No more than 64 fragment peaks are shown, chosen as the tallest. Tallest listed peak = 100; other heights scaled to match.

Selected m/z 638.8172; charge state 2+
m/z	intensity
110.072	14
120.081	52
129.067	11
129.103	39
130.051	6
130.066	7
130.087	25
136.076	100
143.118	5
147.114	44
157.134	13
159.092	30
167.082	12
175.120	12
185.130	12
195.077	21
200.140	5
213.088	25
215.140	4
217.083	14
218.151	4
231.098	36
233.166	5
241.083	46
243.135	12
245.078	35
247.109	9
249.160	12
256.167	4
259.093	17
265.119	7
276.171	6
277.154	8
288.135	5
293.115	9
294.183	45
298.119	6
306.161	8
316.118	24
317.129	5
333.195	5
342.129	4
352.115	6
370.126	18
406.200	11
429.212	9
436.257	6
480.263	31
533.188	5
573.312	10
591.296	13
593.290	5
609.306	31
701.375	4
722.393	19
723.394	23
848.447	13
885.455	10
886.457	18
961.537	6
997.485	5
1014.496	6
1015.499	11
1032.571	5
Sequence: DEALFQHFAAK
Est. probability: 60%
Close rivals: DEAIFQHFAAK - 35%
Leucine and isoleucine cannot be told apart here.
Observed mass: 1275.620 Da
Assignments (first sequence): y1 147.114; y2 218.151; y4 436.257; y5 573.312; y6 701.375; y7 848.447; y8 961.537; y9 1032.571; b2 245.078; b3 316.118; y1-H2O 129.103; y1-NH3 130.087; y2-H2O 200.140; a2 217.083; immonium H 110.072; immonium F 120.081

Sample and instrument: Enzyme used for proteolysis: trypsin. How were the ions fragmented? By HCD.